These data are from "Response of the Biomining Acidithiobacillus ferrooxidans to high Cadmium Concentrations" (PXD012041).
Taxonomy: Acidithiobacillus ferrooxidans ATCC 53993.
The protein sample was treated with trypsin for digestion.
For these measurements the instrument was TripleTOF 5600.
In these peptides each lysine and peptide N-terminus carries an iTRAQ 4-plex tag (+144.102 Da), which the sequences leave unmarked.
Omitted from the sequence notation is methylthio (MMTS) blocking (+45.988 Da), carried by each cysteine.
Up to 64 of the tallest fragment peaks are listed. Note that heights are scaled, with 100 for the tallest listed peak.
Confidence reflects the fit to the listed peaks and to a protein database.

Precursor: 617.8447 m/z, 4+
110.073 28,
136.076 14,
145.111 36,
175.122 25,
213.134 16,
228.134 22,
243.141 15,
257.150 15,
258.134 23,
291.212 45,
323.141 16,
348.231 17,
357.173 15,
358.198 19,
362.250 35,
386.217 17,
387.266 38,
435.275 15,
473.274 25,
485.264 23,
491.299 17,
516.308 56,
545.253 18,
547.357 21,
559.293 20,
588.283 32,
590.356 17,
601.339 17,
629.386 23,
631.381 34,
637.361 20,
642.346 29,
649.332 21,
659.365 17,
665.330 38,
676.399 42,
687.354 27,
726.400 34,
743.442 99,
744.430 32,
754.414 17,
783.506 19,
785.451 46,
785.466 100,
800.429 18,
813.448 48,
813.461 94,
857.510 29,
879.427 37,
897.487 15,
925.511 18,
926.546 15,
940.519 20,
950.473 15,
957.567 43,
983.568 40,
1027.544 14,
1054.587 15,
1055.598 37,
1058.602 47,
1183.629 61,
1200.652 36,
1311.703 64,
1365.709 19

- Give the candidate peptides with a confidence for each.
  - KMAGHLGAEQVTTLNLELVR: 99%

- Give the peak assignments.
  Imm-H 110.073
y1 175.122
int. EQV 357.173
y3 387.266
y4 516.308
y5 629.386
b4-NH3 659.365
b4 676.399
y6-NH3 726.400
y6 743.442
a5 785.466
b5 813.461
y17(2+) 925.511
b6 926.546
y8 957.567
b7 983.568
b8 1054.587
y9 1058.602
b9 1183.629
b10 1311.703